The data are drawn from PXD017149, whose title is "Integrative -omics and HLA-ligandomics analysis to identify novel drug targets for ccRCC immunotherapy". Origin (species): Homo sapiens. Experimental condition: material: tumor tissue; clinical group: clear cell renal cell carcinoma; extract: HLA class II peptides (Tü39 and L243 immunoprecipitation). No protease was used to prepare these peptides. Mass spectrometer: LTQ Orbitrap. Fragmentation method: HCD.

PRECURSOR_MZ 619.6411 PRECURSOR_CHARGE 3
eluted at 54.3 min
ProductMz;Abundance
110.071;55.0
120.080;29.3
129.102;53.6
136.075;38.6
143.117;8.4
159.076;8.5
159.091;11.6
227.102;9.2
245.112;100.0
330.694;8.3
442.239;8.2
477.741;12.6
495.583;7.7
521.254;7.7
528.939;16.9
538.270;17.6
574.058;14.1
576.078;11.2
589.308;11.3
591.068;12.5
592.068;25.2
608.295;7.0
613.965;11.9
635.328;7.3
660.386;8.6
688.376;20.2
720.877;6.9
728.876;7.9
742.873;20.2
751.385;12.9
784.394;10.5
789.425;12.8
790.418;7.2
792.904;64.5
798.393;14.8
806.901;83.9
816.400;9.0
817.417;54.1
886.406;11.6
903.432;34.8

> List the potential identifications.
{"GIRDFVEHSARLCQPE": 0.99}

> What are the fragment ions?
110.071 -> imm. H, 120.080 -> imm. F, 143.117 -> a2, 159.076 -> int(SA), 227.102 -> y2-H2O, 245.112 -> y2, 442.239 -> b4, 477.741 -> b8²⁺, 521.254 -> b9²⁺, 589.308 -> b5, 613.965 -> precursor-NH3³⁺, 688.376 -> b6, 742.873 -> b13²⁺, 789.425 -> a7, 798.393 -> y7-H2O, 806.901 -> b14²⁺, 816.400 -> y7, 817.417 -> b7, 886.406 -> y8-NH3, 903.432 -> y8

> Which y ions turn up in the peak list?
y2, y7 and y8.